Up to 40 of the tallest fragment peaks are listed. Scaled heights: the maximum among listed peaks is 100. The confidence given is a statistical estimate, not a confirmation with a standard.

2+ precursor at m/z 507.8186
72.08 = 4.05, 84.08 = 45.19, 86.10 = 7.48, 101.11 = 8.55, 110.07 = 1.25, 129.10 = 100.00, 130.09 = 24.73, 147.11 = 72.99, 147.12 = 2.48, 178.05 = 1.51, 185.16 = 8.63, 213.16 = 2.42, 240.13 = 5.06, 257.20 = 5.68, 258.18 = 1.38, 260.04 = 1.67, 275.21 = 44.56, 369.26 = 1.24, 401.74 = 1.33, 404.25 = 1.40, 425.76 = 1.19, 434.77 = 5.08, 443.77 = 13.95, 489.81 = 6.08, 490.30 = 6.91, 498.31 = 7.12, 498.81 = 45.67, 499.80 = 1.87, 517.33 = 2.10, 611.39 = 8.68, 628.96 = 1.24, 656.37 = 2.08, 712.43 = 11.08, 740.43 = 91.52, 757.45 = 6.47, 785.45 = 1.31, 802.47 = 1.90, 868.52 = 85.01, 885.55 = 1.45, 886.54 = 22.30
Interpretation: LVRELEKK
Conf.: confident
Also possible: none close
Chemical formula: C45H83N13O13 | Explained intensity: 89% | Bond coverage: 6 of 7 | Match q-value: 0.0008 | Protein: Small ribosomal subunit protein eS7 (RPS7, P62081) | Organism: Homo sapiens | Residues the ladder does not order: L1-V2
Interpreted peaks: y1 = 147.11; y2 = 275.21; y3 = 404.25; y4 = 517.33; y6 = 802.47; y6(2+) = 401.74; b2 = 213.16; b3 = 369.26; b4 = 498.31; b5 = 611.39; b6 = 740.43; b7 = 868.52; b7(2+) = 434.77; y1-18 = 129.10; y1-17 = 130.09; y2-18 = 257.20; y2-17 = 258.18; y6-17 = 785.45; b7-18(2+) = 425.76; a2 = 185.16; a6 = 712.43; precursor-18(2+) = 498.81; imm(V) = 72.08; imm(K-17) = 84.08; imm(L/I) = 86.10; imm(K) = 101.11

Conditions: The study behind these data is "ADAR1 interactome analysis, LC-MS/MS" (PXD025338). Taxon: Homo sapiens. Recorded for this sample: strain: HEK-293T; material: cells. Digestion protease: trypsin. Instrument: Q Exactive; fragmentation: HCD.